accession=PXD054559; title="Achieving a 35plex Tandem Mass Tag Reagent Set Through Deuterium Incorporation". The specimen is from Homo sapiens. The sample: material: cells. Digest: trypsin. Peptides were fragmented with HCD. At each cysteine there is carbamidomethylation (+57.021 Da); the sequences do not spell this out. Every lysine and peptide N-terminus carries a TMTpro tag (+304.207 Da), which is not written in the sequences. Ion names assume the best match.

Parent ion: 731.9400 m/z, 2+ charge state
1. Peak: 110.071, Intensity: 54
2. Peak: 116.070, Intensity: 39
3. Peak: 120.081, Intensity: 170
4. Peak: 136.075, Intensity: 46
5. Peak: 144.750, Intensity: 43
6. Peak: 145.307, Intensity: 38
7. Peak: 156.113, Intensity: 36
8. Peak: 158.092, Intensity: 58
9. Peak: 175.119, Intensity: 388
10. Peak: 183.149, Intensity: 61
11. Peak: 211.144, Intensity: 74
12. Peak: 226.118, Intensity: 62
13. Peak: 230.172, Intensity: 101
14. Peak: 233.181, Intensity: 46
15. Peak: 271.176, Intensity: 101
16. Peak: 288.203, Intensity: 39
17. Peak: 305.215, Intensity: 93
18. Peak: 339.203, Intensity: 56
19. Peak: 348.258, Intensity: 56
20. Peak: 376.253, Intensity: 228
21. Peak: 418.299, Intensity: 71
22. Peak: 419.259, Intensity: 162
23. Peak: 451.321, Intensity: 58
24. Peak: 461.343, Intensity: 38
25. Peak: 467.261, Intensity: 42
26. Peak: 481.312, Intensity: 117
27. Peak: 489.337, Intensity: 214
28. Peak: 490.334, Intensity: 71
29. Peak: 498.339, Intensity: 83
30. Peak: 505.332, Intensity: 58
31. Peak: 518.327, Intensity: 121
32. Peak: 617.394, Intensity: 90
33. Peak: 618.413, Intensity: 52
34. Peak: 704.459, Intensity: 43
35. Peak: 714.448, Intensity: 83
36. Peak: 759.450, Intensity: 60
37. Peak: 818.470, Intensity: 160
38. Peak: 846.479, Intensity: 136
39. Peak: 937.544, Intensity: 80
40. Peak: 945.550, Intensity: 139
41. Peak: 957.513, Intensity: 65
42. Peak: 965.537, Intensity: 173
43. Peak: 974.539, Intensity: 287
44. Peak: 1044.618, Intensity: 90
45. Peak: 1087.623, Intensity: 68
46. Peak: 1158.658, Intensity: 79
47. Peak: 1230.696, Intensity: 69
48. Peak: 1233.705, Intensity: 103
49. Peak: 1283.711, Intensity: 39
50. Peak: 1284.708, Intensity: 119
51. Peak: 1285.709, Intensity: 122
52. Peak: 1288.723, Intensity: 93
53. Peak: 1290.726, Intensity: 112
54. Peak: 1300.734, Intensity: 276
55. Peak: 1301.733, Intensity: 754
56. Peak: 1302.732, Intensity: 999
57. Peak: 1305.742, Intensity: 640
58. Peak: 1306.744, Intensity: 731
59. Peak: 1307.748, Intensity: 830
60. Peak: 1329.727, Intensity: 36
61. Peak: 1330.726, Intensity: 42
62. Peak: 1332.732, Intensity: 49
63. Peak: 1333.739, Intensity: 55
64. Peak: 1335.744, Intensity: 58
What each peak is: 120.081: imm. F; 158.092: y1-NH3; 175.119: y1; 271.176: y2-NH3; 288.203: y2; 305.215: whole tag; 419.259: b1; 481.312: y4-NH3; 490.334: a2; 498.339: y4; 518.327: b2; 617.394: b3; 759.450: y7; 818.470: b6; 846.479: y8; 937.544: a7; 945.550: y9; 965.537: b7; 1044.618: y10
Hits:
1. NVVSGGFPIIR, probability 99%
PTMs: only the fixed ones
Monoisotopic mass: 1461.8628 Da
Error: +1.8 ppm
Cleavages seen: 8 of 10
Neutral mass: 1461.865 Da